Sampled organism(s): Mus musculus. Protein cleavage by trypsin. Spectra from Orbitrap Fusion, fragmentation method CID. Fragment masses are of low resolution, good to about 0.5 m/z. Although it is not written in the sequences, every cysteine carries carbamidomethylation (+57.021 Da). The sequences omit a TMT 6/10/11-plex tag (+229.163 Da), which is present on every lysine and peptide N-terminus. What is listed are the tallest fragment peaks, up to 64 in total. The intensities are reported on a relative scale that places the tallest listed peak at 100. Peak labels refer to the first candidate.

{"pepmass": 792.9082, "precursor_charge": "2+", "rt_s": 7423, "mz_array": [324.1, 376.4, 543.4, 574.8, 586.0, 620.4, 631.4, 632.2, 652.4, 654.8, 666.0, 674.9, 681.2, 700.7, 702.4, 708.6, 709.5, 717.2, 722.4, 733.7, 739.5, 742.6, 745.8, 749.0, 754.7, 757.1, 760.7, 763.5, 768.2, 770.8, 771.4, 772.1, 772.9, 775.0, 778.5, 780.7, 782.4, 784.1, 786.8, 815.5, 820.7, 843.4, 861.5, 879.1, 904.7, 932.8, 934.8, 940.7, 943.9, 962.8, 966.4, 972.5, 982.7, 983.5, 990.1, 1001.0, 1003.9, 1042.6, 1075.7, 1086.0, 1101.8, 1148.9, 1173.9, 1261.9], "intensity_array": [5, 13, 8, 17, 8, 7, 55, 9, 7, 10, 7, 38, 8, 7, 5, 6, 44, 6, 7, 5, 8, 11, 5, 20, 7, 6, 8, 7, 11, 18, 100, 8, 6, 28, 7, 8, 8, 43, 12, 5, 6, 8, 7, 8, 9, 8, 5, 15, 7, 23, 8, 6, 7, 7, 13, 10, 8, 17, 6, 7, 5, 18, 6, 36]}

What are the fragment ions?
[(324.1, "y3 +SSM"), (843.4, "y8"), (1042.6, "y10 +AQ"), (543.4, "b3 +VTI"), (742.6, "b5 +AQ"), (962.8, "b7 +GY"), (1148.9, "b9 +DA"), (1261.9, "b10 +L"), (934.8, "a7"), (784.1, "precursor-H2O++")]

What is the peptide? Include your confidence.
VTIAQGYDALSSM
How sure: near certain

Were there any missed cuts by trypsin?
Zero missed sites.